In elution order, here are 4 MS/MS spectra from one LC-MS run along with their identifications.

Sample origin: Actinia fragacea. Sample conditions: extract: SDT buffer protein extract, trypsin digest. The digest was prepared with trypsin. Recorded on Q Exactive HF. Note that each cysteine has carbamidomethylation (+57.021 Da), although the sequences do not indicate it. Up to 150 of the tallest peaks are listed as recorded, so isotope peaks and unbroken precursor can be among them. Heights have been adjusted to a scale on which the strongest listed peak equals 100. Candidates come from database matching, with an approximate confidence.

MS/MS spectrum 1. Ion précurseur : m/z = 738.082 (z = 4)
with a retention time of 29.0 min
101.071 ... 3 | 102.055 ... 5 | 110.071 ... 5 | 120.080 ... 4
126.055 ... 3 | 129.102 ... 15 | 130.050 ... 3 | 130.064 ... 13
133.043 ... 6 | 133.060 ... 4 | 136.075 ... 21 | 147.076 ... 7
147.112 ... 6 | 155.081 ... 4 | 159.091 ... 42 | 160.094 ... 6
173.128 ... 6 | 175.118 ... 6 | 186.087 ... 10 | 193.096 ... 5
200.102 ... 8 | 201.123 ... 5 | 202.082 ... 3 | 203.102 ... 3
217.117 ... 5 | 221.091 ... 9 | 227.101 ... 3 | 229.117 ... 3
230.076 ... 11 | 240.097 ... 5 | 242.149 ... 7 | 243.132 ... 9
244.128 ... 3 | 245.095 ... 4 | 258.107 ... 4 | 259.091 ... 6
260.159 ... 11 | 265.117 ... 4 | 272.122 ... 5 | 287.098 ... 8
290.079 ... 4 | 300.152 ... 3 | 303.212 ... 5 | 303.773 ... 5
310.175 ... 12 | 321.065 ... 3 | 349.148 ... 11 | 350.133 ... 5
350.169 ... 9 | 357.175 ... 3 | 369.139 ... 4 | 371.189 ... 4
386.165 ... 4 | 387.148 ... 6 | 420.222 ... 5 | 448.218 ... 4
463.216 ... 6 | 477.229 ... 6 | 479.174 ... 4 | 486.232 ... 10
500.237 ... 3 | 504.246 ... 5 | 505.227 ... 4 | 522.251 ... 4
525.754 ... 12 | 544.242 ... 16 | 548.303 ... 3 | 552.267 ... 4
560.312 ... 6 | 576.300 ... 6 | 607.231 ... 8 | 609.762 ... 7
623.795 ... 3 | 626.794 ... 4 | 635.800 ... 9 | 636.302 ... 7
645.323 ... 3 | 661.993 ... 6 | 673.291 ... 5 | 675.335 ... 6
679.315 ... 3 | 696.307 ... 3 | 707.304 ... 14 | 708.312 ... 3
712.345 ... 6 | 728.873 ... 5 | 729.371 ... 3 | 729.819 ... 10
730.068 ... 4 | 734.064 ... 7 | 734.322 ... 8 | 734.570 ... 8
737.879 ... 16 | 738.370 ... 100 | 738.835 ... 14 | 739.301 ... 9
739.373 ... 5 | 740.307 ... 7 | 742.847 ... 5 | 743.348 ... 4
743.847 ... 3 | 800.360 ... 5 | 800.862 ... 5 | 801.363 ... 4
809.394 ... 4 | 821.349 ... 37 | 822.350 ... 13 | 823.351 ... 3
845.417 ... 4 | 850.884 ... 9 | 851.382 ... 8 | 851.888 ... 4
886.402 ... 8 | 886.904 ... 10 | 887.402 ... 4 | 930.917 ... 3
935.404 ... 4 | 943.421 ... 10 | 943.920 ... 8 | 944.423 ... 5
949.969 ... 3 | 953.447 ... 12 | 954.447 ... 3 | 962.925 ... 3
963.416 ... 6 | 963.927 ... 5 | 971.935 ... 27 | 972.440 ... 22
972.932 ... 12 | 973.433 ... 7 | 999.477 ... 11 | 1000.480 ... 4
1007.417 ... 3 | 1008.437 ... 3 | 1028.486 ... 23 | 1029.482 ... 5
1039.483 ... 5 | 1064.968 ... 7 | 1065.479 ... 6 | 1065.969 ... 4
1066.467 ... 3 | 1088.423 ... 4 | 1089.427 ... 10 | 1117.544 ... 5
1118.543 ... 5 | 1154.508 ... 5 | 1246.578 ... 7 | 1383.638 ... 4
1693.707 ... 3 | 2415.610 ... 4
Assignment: REGGGSYNWGNATDTHEEEALDQEKR
Reliability: very high
Source protein: Plasminogen activator inhibitor 1 RNA-binding protein-like isoform X1 (LOC116301688, A0A6P8IIE3); Measured neutral mass: 2948.299 Da
Assignments: {"101.071": "imm Q", "102.055": "imm E", "110.071": "imm H", "136.075": "imm Y", "159.091": "imm W", "160.094": "imm W M+1", "175.118": "y1", "202.082": "internal-GGS", "300.152": "internal-ALD", "303.212": "y2", "357.175": "internal-LDQ", "544.242": "b6", "560.312": "y4", "623.795": "y10^2", "675.335": "y5", "679.315": "a7", "707.304": "b7", "708.312": "b7 M+1", "742.847": "y12^2", "743.348": "y12^2 M+1", "743.847": "y12^2 M+2", "800.360": "y13^2", "800.862": "y13^2 M+1", "801.363": "y13^2 M+2", "821.349": "b8", "822.350": "b8 M+1", "823.351": "b8 M+2", "850.884": "y14^2", "851.382": "y14^2 M+1", "851.888": "y14^2 M+2", "886.402": "y15^2", "886.904": "y15^2 M+1", "887.402": "y15^2 M+2", "943.421": "y16^2", "943.920": "y16^2 M+1", "944.423": "y16^2 M+2", "962.925": "y17-18^2", "963.416": "y17-17^2", "971.935": "y17^2", "972.440": "y17^2 M+1", "1007.417": "b9", "1064.968": "y18^2", "1065.479": "y18^2 M+1", "1117.544": "y9", "1118.543": "y9 M+1", "1246.578": "y10", "1383.638": "y11"}
Likely interfering peptide: NDGVYADPYDGCK (2+, m/z 737.30): y1 147.112, b2 230.076, b3 287.098, b4 386.165, y6 739.301, y9 1088.423

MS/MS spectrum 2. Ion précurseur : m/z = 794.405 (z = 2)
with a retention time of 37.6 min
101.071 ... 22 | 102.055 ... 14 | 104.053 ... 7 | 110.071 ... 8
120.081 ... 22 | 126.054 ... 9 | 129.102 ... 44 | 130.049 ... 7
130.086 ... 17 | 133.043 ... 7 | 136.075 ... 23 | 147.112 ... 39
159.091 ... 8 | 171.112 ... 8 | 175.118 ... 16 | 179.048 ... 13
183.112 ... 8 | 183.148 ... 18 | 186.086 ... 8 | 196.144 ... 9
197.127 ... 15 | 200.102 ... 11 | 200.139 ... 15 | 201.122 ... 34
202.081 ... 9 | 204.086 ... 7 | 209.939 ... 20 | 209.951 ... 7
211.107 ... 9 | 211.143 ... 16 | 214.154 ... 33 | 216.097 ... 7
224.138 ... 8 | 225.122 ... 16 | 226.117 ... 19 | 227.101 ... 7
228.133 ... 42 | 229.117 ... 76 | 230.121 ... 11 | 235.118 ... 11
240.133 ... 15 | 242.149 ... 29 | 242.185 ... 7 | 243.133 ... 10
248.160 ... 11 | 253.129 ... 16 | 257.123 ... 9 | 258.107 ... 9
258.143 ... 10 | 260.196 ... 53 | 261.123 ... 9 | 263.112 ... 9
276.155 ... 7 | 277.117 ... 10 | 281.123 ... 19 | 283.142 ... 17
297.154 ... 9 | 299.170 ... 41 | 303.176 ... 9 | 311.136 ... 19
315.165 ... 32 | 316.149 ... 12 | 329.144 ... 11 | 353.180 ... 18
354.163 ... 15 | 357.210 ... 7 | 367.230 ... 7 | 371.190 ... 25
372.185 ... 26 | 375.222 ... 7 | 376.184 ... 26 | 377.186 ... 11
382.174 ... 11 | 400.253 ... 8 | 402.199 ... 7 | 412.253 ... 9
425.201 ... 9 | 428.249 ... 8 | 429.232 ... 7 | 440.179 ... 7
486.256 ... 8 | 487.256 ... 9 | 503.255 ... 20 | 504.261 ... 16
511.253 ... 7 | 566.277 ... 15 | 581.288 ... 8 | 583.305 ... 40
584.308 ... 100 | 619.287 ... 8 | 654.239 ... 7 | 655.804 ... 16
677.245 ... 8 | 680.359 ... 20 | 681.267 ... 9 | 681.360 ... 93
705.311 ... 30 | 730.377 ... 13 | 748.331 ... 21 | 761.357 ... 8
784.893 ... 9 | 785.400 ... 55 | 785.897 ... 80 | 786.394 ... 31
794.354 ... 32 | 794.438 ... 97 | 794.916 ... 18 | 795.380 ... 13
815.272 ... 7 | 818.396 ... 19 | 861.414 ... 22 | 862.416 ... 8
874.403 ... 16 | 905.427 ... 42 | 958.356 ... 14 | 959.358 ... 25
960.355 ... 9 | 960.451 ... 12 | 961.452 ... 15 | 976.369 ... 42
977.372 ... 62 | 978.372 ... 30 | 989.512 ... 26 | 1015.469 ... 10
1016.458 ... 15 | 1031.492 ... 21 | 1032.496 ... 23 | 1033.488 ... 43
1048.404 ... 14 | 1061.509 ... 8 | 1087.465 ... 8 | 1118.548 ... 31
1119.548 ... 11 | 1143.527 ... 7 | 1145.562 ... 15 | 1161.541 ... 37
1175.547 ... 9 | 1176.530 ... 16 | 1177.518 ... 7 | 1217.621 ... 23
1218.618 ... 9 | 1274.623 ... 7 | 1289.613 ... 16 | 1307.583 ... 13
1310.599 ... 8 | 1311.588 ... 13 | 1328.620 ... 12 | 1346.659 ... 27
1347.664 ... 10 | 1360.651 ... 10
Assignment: QLEVEKIEDEDLK
Reliability: high
Source protein: Uncharacterized protein LOC116303316 (LOC116303316, A0A6P8IQK0); Measured neutral mass: 1586.795 Da
Assignments: {"101.071": "a1", "102.055": "imm E", "129.102": "y1-18", "130.086": "y1-17", "147.112": "y1", "214.154": "a2", "224.138": "b2-18", "225.122": "b2-17", "242.149": "b2", "242.185": "y2-18", "260.196": "y2", "353.180": "b3-18", "354.163": "b3-17", "357.210": "y3-18", "371.190": "b3", "375.222": "y3", "486.256": "y4-18", "581.288": "b5-18", "619.287": "y5", "655.804": "b11-18^2", "730.377": "y12^2", "748.331": "y6", "785.400": "precursor-18^2", "785.897": "precursor-17^2", "786.394": "precursor-17^2 M+1", "861.414": "y7", "862.416": "y7 M+1", "989.512": "y8", "1118.548": "y9", "1119.548": "y9 M+1", "1217.621": "y10", "1218.618": "y10 M+1", "1310.599": "b11-18", "1311.588": "b11-17", "1328.620": "b11", "1346.659": "y11", "1347.664": "y11 M+1"}

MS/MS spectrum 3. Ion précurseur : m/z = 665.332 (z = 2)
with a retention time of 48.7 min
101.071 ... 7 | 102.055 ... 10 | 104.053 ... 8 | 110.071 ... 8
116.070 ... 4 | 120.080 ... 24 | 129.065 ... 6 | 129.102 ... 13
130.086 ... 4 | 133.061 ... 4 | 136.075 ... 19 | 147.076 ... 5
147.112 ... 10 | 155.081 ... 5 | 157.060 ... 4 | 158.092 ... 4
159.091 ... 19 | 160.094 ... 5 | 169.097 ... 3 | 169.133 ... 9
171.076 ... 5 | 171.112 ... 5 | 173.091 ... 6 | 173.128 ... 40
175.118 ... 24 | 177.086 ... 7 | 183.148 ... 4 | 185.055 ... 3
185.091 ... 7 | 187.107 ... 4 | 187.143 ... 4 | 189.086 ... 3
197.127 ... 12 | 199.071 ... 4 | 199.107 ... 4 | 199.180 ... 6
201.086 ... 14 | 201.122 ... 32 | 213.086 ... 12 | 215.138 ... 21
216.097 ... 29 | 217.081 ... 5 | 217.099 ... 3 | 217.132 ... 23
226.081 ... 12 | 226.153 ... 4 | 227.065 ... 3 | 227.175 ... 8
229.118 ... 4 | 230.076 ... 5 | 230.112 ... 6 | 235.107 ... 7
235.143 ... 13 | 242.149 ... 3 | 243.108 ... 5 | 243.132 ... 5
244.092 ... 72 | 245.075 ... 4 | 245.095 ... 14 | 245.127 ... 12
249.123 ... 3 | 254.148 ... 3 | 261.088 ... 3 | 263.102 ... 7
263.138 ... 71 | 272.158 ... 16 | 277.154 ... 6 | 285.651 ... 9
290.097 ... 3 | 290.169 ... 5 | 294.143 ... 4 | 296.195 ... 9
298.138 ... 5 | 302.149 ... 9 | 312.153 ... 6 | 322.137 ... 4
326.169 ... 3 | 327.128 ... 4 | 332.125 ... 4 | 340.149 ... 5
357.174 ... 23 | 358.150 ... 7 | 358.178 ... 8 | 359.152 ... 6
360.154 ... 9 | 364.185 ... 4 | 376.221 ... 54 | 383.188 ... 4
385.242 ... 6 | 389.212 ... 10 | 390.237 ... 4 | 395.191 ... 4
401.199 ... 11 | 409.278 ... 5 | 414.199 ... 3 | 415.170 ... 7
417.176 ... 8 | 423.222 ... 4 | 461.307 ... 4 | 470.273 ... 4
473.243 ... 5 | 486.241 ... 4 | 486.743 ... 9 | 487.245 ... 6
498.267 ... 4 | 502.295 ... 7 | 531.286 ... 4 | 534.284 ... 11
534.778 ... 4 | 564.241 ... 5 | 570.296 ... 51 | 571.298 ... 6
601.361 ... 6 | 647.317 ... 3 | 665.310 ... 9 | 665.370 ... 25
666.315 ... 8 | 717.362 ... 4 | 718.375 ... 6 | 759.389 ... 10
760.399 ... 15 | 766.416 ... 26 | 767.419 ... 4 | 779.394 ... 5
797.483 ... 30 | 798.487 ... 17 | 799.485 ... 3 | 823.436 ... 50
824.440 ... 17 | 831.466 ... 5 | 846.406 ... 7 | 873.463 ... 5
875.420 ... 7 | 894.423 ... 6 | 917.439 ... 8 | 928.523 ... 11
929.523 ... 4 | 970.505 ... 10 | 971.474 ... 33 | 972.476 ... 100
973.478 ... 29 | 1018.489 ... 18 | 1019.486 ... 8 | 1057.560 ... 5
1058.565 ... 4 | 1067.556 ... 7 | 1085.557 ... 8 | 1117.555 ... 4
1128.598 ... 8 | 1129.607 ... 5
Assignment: FDPFGPVPPGGSR
Reliability: very high
Source protein: Proteasome inhibitor PI31 subunit (LOC116297691, A0A6P8IAU1); Measured neutral mass: 1328.649 Da
Assignments: {"120.080": "imm F", "158.092": "y1-17", "175.118": "y1", "235.107": "a2", "263.102": "b2", "285.651": "y6^2", "358.178": "y4-18", "360.154": "b3", "473.243": "y5", "534.284": "y11^2", "564.241": "b5", "570.296": "y6", "571.298": "y6 M+1", "766.416": "y8", "767.419": "y8 M+1", "823.436": "y9", "824.440": "y9 M+1", "970.505": "y10", "1067.556": "y11"}

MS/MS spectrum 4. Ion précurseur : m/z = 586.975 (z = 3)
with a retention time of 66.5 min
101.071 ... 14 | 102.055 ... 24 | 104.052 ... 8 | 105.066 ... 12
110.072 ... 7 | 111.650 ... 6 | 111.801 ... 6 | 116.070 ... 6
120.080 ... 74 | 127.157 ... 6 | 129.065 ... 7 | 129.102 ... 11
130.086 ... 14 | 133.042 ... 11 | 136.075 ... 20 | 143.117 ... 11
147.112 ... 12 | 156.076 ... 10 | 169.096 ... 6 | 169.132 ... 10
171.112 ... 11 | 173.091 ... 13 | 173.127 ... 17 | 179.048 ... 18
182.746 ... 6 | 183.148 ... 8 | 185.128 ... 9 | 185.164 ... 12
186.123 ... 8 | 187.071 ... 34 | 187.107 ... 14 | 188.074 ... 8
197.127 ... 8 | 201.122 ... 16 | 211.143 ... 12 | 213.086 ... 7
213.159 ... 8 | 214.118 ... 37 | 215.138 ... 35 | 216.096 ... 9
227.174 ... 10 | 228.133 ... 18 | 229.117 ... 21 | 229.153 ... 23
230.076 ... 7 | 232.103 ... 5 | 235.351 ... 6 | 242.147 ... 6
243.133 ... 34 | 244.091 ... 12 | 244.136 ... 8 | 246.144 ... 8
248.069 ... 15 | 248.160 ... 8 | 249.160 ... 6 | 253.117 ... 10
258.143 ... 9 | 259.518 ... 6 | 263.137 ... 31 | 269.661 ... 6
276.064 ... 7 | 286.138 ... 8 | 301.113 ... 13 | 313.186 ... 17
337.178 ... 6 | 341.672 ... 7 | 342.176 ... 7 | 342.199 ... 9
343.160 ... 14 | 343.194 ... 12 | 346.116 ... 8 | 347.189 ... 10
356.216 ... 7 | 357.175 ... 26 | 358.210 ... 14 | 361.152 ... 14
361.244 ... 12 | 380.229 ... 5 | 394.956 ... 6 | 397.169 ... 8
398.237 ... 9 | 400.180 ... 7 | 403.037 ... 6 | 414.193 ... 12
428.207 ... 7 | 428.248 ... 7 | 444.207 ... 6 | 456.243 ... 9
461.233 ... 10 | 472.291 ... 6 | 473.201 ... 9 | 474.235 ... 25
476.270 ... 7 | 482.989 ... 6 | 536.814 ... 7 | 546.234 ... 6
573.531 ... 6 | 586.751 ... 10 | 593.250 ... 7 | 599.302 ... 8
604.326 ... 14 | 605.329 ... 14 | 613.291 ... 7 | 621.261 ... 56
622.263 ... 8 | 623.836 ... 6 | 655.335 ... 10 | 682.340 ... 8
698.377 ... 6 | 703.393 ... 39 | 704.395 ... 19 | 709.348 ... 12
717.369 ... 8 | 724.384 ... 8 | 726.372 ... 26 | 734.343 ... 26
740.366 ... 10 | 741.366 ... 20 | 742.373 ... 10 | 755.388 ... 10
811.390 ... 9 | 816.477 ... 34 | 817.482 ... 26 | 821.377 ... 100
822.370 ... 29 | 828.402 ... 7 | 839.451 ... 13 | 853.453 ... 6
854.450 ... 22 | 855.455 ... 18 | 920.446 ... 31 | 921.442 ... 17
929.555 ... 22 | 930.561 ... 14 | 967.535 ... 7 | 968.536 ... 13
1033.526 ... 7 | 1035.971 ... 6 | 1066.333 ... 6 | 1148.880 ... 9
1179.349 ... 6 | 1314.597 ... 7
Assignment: VNVLNDALVSICNAEK
Reliability: very high
Source protein: 40S ribosomal protein S15a-like (LOC116303416, A0A6P8IRB2); Measured neutral mass: 1757.903 Da
Assignments: {"102.055": "imm E", "129.102": "y1-18", "130.086": "y1-17", "133.042": "imm C(cam)", "147.112": "y1", "186.123": "a2", "214.118": "b2", "258.143": "y2-18", "301.113": "internal-NDA", "313.186": "b3", "343.160": "internal-LND", "346.116": "internal-CNA", "347.189": "y3", "361.152": "internal-SIC", "414.193": "internal-LNDA", "444.207": "y4-17", "461.233": "y4", "621.261": "y5", "622.263": "y5 M+1", "655.335": "b6", "698.377": "a7", "709.348": "b7-17", "726.372": "b7", "734.343": "y6", "821.377": "y7", "839.451": "b8", "920.446": "y8", "921.442": "y8 M+1", "1033.526": "y9"}